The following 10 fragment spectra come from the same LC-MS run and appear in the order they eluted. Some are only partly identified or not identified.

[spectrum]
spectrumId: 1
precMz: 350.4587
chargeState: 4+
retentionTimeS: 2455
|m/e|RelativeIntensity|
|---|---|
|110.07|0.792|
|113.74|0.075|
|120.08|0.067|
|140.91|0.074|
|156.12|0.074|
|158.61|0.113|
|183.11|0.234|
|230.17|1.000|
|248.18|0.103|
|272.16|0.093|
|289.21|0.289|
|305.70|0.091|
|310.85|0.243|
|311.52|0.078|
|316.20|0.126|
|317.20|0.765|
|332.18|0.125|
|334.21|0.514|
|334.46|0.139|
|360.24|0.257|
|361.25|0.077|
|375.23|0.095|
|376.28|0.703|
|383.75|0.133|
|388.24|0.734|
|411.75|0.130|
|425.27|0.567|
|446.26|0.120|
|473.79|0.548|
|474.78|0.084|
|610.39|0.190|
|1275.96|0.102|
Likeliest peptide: [+229.1629]-SAPM[+15.9949]RPHK[+229.1629] via the M+1 peak
ID confidence: likely
Other contenders: [+229.1629]-SAP[+15.9949]MRPHK[+229.1629] via the M+1 peak - unlikely
The site of the modification is ambiguous.
Explained peaks for the first candidate: 110.07 imm(H); 230.17 whole tag; 289.21 a1; 305.70 y3(2+); 317.20 b1; 334.21 precursor-CH4SO(4+); 334.46 precursor-CH4SO(4+) 13C; 360.24 a2; 375.23 y4-NH3(2+); 376.28 y1; 383.75 y4(2+); 388.24 b2; 610.39 y3

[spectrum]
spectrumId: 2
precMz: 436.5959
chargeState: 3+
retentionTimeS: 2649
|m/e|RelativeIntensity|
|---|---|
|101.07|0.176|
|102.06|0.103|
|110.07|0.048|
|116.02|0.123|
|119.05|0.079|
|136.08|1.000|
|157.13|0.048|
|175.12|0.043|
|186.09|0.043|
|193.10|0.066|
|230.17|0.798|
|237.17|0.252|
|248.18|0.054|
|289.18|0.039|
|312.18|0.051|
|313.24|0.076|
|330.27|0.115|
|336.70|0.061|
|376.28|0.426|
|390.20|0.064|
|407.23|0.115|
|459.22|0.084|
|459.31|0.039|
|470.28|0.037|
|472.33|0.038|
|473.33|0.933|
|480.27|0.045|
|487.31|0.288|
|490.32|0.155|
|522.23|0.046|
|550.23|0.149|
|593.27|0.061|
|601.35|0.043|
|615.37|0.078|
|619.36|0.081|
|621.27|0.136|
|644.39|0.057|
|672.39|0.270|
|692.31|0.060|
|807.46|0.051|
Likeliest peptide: K[+229.1629]EQGYPK[+229.1629]
ID confidence: likely
Other contenders: [+229.1629]-KEQGYPK[+229.1629] - unlikely
The site of the modification is ambiguous.
Explained peaks for the first candidate: 101.07 imm(Q); 102.06 imm(E); 136.08 imm(Y); 186.09 internal QG; 230.17 whole tag; 237.17 y2(2+); 330.27 a1; 336.70 b4(2+); 376.28 y1; 459.31 a2; 470.28 b2-NH3; 473.33 y2; 487.31 b2; 615.37 b3; 619.36 y3-NH3; 644.39 a4; 672.39 b4

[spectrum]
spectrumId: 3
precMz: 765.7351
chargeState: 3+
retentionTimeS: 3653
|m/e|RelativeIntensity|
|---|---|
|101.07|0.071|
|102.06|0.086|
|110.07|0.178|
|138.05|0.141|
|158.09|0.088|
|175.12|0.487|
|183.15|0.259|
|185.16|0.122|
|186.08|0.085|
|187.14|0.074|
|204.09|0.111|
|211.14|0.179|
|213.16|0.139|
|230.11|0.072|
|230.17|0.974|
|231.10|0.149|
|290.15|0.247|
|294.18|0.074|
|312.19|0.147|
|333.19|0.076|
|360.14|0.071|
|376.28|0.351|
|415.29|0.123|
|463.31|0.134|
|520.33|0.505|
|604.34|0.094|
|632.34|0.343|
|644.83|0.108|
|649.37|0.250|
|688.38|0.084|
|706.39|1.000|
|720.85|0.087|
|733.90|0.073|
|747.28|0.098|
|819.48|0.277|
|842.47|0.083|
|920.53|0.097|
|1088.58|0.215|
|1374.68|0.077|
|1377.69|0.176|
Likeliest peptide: GC[+57.0215]GK[+229.1629]PITEESSTLGEGSK[+229.1629]
ID confidence: confident
Mass error: +0.2 ppm
Order not fixed by the main ion series: G1-K4, P5-I6, T7-S10
Explained peaks: 102.06 imm(E); 183.15 internal PI-CO; 211.14 internal PI; 230.17 whole tag; 231.10 internal TE; 294.18 internal PIT-H2O; 312.19 internal PIT; 360.14 internal TEE; 376.28 y1; 415.29 internal GK[+229.1629]; 463.31 y2; 520.33 y3; 604.34 a4; 632.34 b4; 644.83 b10(2+); 649.37 y4; 688.38 y5-H2O; 706.39 y5; 819.48 y6; 842.47 b6; 920.53 y7

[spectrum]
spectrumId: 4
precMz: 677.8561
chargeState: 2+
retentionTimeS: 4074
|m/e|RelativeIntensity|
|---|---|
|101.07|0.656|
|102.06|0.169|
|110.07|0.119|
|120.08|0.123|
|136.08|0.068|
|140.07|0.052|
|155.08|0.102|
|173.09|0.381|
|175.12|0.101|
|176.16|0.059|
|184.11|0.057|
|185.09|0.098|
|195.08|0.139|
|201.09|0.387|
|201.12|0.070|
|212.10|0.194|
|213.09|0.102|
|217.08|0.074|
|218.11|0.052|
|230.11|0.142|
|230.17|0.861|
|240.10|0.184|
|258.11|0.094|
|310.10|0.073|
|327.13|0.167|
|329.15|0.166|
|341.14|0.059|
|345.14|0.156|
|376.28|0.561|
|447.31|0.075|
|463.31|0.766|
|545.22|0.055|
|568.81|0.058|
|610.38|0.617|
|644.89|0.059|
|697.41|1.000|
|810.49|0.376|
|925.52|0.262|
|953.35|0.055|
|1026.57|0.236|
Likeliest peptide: AEQTDLSFSK[+229.1629]
ID confidence: confident
Mass error: -0.2 ppm
Protein's organism: Canis lupus
Order not fixed by the main ion series: A1-E2
Explained peaks: 101.07 imm(Q); 102.06 imm(E); 120.08 imm(F); 173.09 a2; 201.09 b2; 201.12 internal LS; 212.10 internal QT-H2O; 217.08 internal TD; 230.11 internal QT; 230.17 whole tag; 240.10 internal EQ-H2O; 258.11 internal EQ; 327.13 internal QTD-H2O; 329.15 b3; 345.14 internal QTD; 376.28 y1; 463.31 y2; 545.22 b5; 568.81 y8-H2O(2+); 610.38 y3; 697.41 y4; 810.49 y5; 925.52 y6; 1026.57 y7

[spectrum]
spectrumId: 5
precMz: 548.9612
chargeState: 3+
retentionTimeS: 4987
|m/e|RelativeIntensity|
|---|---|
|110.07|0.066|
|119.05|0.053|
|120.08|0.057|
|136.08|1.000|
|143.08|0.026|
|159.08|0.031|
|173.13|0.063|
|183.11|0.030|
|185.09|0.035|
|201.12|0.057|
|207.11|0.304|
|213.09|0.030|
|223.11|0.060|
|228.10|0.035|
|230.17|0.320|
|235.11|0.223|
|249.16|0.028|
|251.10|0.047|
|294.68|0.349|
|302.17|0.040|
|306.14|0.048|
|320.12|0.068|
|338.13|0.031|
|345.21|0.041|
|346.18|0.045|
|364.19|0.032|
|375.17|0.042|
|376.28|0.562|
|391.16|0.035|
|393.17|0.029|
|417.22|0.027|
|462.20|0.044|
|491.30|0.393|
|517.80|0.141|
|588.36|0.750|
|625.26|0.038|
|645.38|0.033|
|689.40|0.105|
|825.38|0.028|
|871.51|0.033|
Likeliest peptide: YAASSYLSLTPDK[+229.1629]
ID confidence: confident
Mass error: +0.5 ppm
Order not fixed by the main ion series: Y1-A2, S5-L9
Explained peaks: 136.08 imm(Y); 143.08 internal AA; 159.08 internal AS; 173.13 internal LS-CO; 183.11 internal LS-H2O; 185.09 internal PD-CO; 201.12 internal LS; 207.11 a2; 213.09 internal PD; 223.11 internal SY-CO; 230.17 whole tag; 235.11 b2; 251.10 internal SY; 294.68 y3(2+); 302.17 internal SLT; 306.14 b3; 320.12 internal SSY-H2O; 338.13 internal SSY; 345.21 y4(2+); 346.18 internal SYL-H2O; 364.19 internal SYL; 375.17 b4-H2O; 376.28 y1; 393.17 b4; 462.20 b5-H2O; 491.30 y2; 588.36 y3; 625.26 b6-H2O; 689.40 y4; 825.38 b8-H2O; 871.51 y6-H2O

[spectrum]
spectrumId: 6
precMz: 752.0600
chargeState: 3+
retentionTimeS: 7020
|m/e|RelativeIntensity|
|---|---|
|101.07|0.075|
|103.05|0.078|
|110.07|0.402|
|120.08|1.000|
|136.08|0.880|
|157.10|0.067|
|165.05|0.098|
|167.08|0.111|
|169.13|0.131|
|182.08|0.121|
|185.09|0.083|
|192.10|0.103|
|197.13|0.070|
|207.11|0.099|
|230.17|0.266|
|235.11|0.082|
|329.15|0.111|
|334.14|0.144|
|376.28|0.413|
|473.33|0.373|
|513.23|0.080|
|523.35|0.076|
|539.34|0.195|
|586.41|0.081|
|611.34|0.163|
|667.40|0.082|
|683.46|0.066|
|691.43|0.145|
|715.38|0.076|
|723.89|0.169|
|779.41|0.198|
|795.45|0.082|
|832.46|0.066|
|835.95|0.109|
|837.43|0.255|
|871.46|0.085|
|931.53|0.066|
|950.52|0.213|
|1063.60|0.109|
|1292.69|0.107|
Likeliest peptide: [+229.1629]-DLTSVSVFVDHQLAPSFY
ID confidence: confident
Mass error: +2.7 ppm
Order not fixed by the main ion series: D1-S6, F8-D10, P15-S16
Explained peaks: 101.07 imm(Q); 110.07 imm(H); 120.08 imm(F); 136.08 imm(Y); 157.10 internal PS-CO; 167.08 internal PS-H2O; 182.08 y1; 185.09 internal PS; 207.11 internal SF-CO; 230.17 whole tag; 235.11 internal SF; 329.15 y2; 513.23 y4; 715.38 b11(2+); 779.41 b12(2+); 832.46 b6; 835.95 b13(2+); 871.46 b14(2+); 931.53 b7; 1292.69 b10

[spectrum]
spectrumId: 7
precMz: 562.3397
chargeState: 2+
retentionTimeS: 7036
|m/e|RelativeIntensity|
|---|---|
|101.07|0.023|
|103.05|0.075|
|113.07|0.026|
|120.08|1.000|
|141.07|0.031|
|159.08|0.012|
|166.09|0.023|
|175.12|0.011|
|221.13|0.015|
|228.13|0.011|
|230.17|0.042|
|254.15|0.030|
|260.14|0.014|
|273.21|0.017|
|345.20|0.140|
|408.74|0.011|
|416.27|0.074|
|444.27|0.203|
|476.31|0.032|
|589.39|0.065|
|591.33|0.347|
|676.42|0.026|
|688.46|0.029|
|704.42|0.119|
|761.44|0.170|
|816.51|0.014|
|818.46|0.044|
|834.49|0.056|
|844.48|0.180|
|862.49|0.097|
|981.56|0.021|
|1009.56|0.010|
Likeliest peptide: [+229.1629]-FVIVQAAF
ID confidence: likely
Explained peaks: 101.07 imm(Q); 120.08 imm(F); 166.09 y1; 230.17 whole tag; 476.31 b2; 589.39 b3; 688.46 b4

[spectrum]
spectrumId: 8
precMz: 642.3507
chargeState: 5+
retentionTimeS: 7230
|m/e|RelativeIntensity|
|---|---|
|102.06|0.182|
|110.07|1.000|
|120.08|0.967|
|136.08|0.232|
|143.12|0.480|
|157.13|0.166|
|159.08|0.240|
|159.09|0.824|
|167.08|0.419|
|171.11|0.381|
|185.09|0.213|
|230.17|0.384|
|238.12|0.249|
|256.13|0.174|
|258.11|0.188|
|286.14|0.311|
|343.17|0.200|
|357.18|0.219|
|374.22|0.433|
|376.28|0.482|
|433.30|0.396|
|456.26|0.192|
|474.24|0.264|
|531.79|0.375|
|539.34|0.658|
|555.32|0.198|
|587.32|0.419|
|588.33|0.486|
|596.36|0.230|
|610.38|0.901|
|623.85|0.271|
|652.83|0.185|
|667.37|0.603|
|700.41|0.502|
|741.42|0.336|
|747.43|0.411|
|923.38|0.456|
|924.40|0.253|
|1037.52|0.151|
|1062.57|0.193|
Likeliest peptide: VADALTTAVAHLDDLPSALSALSDLHAYK[+229.1629]
ID confidence: probable
Mass error: +4.5 ppm
Protein's organism: Canis lupus
Order not fixed by the main ion series: V1-A2, L5-L19, S23-L25
Explained peaks: 110.07 imm(H); 136.08 imm(Y); 143.12 a2; 159.08 internal SA; 167.08 internal PS-H2O; 171.11 b2; 185.09 internal PS; 230.17 whole tag; 238.12 internal PSA-H2O; 256.13 internal PSA; 258.11 internal ADA; 286.14 b3; 357.18 b4; 374.22 y4(2+); 376.28 y1; 531.79 y7(2+); 539.34 y2; 588.33 y8(2+); 610.38 y3; 623.85 y9(2+); 667.37 y10(2+); 747.43 y4; 1062.57 y7

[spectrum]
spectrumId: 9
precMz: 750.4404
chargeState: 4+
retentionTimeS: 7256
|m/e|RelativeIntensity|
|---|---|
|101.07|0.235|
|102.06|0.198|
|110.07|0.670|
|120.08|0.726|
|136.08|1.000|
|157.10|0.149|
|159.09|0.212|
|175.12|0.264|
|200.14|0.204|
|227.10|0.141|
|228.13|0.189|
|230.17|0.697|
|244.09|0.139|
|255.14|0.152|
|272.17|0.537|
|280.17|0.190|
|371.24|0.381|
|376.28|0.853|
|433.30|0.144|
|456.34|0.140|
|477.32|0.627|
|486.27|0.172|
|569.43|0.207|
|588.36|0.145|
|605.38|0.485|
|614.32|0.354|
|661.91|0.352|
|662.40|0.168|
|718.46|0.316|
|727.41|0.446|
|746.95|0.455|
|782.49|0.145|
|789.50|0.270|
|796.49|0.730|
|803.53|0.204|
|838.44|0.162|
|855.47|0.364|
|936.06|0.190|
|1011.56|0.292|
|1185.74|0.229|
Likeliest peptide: [+229.1629]-LLLFSPSVVHLGVPLSVGVQLQDVPR
ID confidence: probable
Mass error: -8.6 ppm
Order not fixed by the main ion series: L1-L2, F4-S5, P6-V9, P14-V17, G18-V19
Explained peaks: 101.07 imm(Q); 110.07 imm(H); 120.08 imm(F); 157.10 internal GV; 175.12 y1; 200.14 internal VQ-CO; 228.13 internal VQ; 230.17 whole tag; 244.09 internal QD; 255.14 y2-NH3; 272.17 y2; 371.24 y3; 456.34 b2; 486.27 y4; 569.43 b3; 614.32 y5; 661.91 b10(2+); 718.46 b11(2+); 727.41 y6; 746.95 b12(2+); 796.49 b13(2+); 803.53 b5; 838.44 y7-NH3; 855.47 y7; 936.06 b16-H2O(2+); 1011.56 y9; 1185.74 b9

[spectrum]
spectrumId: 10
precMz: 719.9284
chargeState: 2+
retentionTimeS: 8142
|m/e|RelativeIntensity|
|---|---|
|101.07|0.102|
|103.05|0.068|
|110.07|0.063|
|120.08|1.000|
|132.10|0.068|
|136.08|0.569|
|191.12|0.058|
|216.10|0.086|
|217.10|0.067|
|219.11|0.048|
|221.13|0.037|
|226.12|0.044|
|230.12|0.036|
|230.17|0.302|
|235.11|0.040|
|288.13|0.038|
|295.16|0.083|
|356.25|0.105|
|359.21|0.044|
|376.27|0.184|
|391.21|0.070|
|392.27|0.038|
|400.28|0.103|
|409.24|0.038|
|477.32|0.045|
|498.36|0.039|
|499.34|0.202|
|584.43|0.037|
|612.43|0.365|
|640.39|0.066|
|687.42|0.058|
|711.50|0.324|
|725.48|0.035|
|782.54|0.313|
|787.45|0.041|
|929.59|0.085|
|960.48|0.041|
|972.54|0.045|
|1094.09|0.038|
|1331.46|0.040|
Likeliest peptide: [+229.1629]-GLVLVAFSQYL
ID confidence: confident
Mass error: -0.8 ppm
Protein's organism: Canis lupus
Order not fixed by the main ion series: G1-L2, S8-Q9
Explained peaks: 101.07 imm(Q); 120.08 imm(F); 132.10 y1; 136.08 imm(Y); 191.12 internal AF-CO; 216.10 internal SQ; 217.10 internal FS-H2O; 219.11 internal AF; 230.17 whole tag; 235.11 internal FS; 295.16 y2; 400.28 b2; 499.34 b3; 584.43 a4; 612.43 b4; 711.50 b5; 782.54 b6; 929.59 b7

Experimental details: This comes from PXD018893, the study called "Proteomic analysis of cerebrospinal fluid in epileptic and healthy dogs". Organism of origin: Canis lupus familiaris. Experimental condition: material: cerebrospinal fluid. Digested with trypsin. What were the spectra measured on? Q Exactive Plus.